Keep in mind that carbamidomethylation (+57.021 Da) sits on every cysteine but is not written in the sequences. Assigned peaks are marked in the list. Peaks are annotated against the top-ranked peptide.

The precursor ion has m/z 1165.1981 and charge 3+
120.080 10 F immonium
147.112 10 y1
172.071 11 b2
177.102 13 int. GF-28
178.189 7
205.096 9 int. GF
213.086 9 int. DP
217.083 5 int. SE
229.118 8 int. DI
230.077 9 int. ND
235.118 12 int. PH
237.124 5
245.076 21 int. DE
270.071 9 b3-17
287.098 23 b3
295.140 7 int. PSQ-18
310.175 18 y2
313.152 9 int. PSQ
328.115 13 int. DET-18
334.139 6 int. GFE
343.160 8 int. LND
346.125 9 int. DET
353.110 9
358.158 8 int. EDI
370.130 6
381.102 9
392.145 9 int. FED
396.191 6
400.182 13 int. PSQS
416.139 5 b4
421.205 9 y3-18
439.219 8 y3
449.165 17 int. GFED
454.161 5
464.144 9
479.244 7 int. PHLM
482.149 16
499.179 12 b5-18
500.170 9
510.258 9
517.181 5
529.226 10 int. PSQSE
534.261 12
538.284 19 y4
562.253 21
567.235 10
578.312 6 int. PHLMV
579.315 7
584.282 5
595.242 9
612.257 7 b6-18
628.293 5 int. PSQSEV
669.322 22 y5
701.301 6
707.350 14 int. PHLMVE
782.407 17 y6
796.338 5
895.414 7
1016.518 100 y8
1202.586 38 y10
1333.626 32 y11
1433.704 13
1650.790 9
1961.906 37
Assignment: GNDETIGFEDILNDPSQSEVMGEPHLMVEYK
Confidence: good
Modified residues: none; Chemical formula: C150H229N37O55S2; Bonds covered: 12 of 30; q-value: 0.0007; Precursor neutral mass: 3492.572 Da

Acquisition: Digestion protease: trypsin. Instrument of acquisition: Orbitrap Fusion Lumos.